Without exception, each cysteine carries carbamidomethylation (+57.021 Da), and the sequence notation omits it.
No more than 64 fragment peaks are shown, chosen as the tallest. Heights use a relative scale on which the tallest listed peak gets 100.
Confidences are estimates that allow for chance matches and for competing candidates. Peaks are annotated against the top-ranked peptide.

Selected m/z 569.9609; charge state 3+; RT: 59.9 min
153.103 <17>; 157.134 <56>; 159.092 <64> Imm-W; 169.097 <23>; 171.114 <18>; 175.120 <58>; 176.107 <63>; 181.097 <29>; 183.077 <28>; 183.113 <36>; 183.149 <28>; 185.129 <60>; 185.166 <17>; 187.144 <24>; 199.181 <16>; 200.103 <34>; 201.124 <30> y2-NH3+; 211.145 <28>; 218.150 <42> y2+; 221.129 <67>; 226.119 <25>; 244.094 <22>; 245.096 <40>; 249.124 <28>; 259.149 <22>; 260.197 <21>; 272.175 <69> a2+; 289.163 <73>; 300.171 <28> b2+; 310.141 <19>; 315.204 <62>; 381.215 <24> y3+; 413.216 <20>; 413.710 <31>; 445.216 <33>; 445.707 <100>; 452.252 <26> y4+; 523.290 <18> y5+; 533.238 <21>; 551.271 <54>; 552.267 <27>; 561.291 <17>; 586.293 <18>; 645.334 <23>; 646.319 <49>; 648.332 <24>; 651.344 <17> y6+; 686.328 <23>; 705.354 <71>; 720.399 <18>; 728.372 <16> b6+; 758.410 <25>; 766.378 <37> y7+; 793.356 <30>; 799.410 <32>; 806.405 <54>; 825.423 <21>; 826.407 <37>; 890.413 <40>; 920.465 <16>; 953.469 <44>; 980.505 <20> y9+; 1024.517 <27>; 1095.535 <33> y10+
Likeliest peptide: IWANKDTIDQAAYAK
Confidence: secure, 99%
Mods: none
Monoisotopic mass: 1706.8628 Da
Organism: Bombyx mori
Residues the ladder does not order: I1-W2, A3-K5, T7-I8, A14-K15

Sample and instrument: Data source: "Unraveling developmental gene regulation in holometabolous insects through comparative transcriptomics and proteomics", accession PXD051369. Sample: Bombyx mori. Recorded for this sample: material: whole animal; time: egg, freshly laid (white); stage: egg. The proteins had been digested by trypsin. Precursors were fragmented using HCD; instrument: Orbitrap Exploris 480.